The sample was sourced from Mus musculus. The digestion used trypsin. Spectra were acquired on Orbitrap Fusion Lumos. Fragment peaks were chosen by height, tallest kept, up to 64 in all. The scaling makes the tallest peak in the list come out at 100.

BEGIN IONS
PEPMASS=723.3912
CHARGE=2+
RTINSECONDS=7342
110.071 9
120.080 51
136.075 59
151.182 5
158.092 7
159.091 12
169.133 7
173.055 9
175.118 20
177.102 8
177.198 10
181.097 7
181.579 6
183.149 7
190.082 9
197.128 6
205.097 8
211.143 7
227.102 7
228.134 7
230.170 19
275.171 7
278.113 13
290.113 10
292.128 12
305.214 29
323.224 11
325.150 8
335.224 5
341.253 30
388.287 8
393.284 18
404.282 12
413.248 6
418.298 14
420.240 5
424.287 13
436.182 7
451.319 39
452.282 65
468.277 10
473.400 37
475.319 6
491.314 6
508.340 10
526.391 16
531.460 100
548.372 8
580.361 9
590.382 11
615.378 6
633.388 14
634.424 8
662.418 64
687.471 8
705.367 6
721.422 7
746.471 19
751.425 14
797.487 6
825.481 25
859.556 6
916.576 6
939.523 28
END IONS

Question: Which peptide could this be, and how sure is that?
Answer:
  [TMTpro]-FPLYNLGFGN	very high

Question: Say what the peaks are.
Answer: y2 +GN = 190.082, b1 +[TMTpro]-F = 452.282, b3 +PL = 662.418, b4 +Y = 825.481, b5 +N = 939.523, y2-NH3 = 173.055, a1 = 424.287, a3 = 634.424, a4 = 797.487, imm. F = 120.080, imm. Y = 136.075, whole tag = 305.214

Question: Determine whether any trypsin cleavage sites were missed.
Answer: Missed cleavages: none.